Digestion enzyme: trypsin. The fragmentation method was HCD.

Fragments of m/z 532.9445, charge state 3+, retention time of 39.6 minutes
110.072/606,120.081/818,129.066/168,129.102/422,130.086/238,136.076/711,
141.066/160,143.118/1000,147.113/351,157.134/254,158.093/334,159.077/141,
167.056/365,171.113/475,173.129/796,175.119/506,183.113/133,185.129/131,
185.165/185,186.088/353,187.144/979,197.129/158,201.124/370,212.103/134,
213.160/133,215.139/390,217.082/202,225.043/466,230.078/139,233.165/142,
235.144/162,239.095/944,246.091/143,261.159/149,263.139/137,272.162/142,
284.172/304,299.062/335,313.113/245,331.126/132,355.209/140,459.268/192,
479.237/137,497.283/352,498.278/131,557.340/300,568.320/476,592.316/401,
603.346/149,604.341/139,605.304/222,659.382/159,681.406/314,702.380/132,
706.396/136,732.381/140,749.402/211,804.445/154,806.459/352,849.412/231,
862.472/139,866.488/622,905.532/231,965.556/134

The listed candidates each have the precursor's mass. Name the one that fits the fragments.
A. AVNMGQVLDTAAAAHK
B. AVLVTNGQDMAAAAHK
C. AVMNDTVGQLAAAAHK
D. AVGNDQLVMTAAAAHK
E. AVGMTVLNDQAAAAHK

Candidate C. The b and y ion matches total 6 for A, 6 for B, 9 for C, 6 for D and 6 for E.

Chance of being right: 99%
Assigned peaks: 147.113 (y(1) +K) | 284.172 (y(2) +H) | 355.209 (y(3) +A) | 497.283 (y(5) +AA) | 568.320 (y(6) +A) | 681.406 (y(7) +L) | 866.488 (y(9) +GQ) | 965.556 (y(10) +V) | 171.113 (b(2) +AV) | 129.102 (y(1)-H2O) | 130.086 (y(1)-NH3) | 143.118 (a(2)) | 313.113 (int NDT-H2O) | 331.126 (int NDT) | 110.072 (H immonium)